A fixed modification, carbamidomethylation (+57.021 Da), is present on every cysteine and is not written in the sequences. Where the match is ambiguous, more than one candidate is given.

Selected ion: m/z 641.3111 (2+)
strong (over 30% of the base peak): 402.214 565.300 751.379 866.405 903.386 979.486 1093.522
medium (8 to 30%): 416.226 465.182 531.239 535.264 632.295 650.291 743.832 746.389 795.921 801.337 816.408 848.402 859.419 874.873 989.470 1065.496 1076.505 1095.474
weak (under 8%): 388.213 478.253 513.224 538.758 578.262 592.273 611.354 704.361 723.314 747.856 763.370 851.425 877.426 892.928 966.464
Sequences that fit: {"STNLDWYKGPT": "99%"}
Modifications: none | Molecular formula: C58H84N14O19 | Theoretical neutral mass: 1280.6037 Da | Measured neutral mass: 1280.608 Da | Specificity: one end was not made by the enzyme
Peak annotations: y7 (866.405) | y6 (751.379) | y9 (1093.522) | y5 (565.300) | y8 (979.486) | y7-H2O (848.402) | precursor-H2O²⁺ (632.295) | y9-NH3 (1076.505) | b9 (1065.496) | b5 (531.239) | internal-WYKG (535.264) | b5-H2O (513.224) | internal-LDWY (578.262) | y9-NH3²⁺ (538.758)

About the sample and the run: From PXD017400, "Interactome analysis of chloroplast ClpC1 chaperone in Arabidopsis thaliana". Sample from Arabidopsis thaliana. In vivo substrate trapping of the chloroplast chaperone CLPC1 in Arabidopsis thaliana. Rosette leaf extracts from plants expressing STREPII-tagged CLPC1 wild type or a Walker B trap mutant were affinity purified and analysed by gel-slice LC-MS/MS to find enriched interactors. The protease used was trypsin. The peptides were measured on Q Exactive.